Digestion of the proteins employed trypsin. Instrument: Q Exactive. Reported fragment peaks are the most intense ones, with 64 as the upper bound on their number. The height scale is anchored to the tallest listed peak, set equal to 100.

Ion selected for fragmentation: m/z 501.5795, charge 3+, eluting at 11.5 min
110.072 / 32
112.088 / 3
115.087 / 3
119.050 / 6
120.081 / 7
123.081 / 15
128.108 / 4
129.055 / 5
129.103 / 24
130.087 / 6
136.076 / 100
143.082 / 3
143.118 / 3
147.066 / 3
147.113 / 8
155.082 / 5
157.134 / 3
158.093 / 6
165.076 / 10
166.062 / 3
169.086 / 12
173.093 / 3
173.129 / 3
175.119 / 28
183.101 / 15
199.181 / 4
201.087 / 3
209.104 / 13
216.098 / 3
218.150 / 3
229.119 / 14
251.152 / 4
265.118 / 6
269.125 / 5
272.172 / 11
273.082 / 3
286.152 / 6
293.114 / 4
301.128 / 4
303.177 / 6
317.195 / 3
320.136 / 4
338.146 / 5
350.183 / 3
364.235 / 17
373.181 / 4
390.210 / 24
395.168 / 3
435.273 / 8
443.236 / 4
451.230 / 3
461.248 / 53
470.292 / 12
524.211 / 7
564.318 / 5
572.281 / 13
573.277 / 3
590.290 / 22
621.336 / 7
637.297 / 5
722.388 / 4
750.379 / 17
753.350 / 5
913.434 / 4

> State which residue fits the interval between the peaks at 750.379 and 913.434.
Observed 163.055, residue mass 163.063, matched to tyrosine (Y).

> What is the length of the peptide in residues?
Residue count: 13.

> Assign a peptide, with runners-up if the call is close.
IIHAEGEYEASQR (0.99)

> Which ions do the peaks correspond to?
imm. H: 110.072
imm. R-NH3: 112.088
imm. Y: 136.076
y1-NH3: 158.093
internal-AE-CO: 173.093
y1: 175.119
a2: 199.181
internal-AE: 201.087
internal-HA: 209.104
internal-SQ: 216.098
internal-IH: 251.152
internal-EY-CO: 265.118
y2-NH3: 286.152
internal-EY: 293.114
y2: 303.177
internal-HAE-H2O: 320.136
internal-HAE: 338.146
b3: 364.235
y3-NH3: 373.181
y3: 390.210
internal-HAEG: 395.168
b4: 435.273
y4-H2O: 443.236
internal-IHAE: 451.230
y4: 461.248
b5: 564.318
y5-H2O: 572.281
y5: 590.290
b6: 621.336
a7: 722.388
b7: 750.379
y6: 753.350
b8: 913.434